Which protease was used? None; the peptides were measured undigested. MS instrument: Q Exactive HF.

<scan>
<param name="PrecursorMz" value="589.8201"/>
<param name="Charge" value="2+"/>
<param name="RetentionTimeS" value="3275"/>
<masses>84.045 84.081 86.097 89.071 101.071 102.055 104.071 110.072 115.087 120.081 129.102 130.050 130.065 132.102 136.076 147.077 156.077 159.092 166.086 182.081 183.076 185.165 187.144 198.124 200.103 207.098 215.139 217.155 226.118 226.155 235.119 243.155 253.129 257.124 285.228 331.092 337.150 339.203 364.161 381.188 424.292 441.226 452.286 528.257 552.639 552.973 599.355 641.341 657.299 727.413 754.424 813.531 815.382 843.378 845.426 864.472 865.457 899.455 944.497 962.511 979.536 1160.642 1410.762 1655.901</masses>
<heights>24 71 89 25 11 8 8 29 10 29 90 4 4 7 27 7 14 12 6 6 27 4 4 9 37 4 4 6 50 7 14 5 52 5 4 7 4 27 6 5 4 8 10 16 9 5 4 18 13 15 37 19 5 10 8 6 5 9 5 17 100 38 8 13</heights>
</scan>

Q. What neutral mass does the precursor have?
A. 1177.626 Da, the result of (m/z minus 1.00728) times 2.

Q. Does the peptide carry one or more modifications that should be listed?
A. No modification to report.

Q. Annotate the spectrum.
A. 156.08 [y1], 253.13 [y2], 381.19 [y3], 528.26 [y4], 641.34 [y5], 754.42 [y6], 979.54 [y8], 200.10 [b2], 235.12 [y2-H2O], 364.16 [y3-NH3], 865.46 [y7-NH3], 962.51 [y8-NH3], 183.08 [b2-NH3], 198.12 [QP-CO internal], 226.12 [QP internal], 339.20 [PQL internal], 452.29 [PQLI internal], 599.36 [PQLIF internal], 727.41 [PQLIFQ internal], 84.05 [Q-NH3 immonium], 86.10 [L/I immonium], 101.07 [Q immonium], 110.07 [H immonium], 120.08 [F immonium]

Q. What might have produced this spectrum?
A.
1. AQPQLIFQPH (0.99)
Likely interfering peptide: SRSYYWIGIRKIGGI/3 at m/z 590.33, with 132.10 [y1], 657.30 [b5], 813.53 [y8], 843.38 [b6], 1410.76 [b11]